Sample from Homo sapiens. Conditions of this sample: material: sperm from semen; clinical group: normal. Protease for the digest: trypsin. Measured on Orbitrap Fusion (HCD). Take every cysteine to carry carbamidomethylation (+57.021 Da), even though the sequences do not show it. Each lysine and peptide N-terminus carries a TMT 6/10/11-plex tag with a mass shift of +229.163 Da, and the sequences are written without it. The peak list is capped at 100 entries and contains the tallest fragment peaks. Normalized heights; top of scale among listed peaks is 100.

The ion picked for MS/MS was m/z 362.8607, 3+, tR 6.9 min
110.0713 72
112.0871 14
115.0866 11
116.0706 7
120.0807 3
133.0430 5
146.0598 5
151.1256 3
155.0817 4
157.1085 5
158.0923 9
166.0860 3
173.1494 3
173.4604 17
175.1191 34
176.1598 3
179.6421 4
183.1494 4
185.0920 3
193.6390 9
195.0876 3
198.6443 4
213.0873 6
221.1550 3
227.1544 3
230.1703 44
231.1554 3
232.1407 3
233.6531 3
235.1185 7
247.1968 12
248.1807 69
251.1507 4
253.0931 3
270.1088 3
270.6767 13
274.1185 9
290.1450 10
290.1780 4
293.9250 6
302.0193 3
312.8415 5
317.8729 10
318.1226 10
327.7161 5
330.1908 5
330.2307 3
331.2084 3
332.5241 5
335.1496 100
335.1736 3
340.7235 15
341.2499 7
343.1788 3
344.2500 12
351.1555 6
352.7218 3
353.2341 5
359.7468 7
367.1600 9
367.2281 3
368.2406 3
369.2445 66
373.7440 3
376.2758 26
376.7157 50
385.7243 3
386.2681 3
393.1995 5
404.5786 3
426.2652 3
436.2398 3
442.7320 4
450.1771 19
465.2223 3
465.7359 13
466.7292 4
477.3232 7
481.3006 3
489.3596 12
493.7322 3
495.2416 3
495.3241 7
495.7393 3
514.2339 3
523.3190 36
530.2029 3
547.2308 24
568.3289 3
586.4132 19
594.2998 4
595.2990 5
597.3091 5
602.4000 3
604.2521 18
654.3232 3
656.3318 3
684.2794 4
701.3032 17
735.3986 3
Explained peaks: 175.1191 is y1 +R, 335.1496 is y2 +C, 450.1771 is y3 +D, 547.2308 is y4 +P, 274.1185 is y4(2+), 604.2521 is y5 +G, 701.3032 is y6 +P, 351.1555 is y6(2+), 386.2681 is b1 +R, 193.6390 is b1(2+), 270.6767 is b3(2+) +PG, 376.7157 is b5(2+) +PD, 157.1085 is y1-H2O, 158.0923 is y1-NH3, 318.1226 is y2-NH3, 530.2029 is y4-NH3, 684.2794 is y6-NH3, 233.6531 is b2-NH3(2+), 523.3190 is b3-NH3, 735.3986 is b5-NH3, 270.1088 is internal-GPD, 367.1600 is internal-PGPD, 112.0871 is immonium R-NH3, 133.0430 is immonium C(cam), 230.1703 is intact tag
Suggested sequence: RPGPDCR - near certain, 99%
PTMs: only the fixed ones
Calculated mass: 1085.5603 Da
Error: -0.0 ppm
Bonds covered: 6 of 6
Observed mass: 1085.560 Da
Order not fixed by the main ion series: none